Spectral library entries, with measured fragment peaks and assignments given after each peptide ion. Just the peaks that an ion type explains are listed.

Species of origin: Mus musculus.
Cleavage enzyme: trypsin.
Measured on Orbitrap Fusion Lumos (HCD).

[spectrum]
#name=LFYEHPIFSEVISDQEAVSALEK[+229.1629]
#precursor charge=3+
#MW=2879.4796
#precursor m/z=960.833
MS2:
776.472=100% = y5;
505.319=61% = y2;
618.403=53% = y3;
1362.673=49% = b11;
376.276=48% = y1;
689.440=45% = y4;
1263.604=44% = b10;
875.540=35% = y6;
690.325=32% = b5;
946.577=24% = y7;
230.170=23% = cleaved tag;
1475.755=19% = b12;
900.462=16% = b7;
662.330=16% = a5;
1245.595=14% = b10-18;
1047.529=13% = b8;
244.093=10% = internal DQ;
787.378=10% = b6;
331.125=9% = internal SDQ;
258.109=9% = internal QE;
203.066=9% = internal SD;
1075.620=9% = y8;
233.165=8% = a2;
1116.552=8% = b9-18;
1134.562=8% = b9;
673.356=8% = internal PIFSEV;
574.288=7% = internal PIFSE;
1334.676=7% = a11;
758.460=7% = y5-18;
1677.816=7% = b14;
487.308=7% = y2-18;
460.168=6% = internal SDQE;
261.160=6% = b2;
329.146=6% = internal QEA;
1235.610=6% = a10;
120.081=5% = imm. F;
373.135=5% = internal DQE;
430.172=5% = internal YEH;
316.150=5% = internal SEV;
872.466=5% = a7;
1405.738=4% = y11;
201.123=4% = internal IS;
358.213=4% = internal PIF;
1019.535=4% = a8;
632.307=3% = b10^2;
623.301=3% = b10-18^2;
1562.788=3% = b13
Confidence: 0.99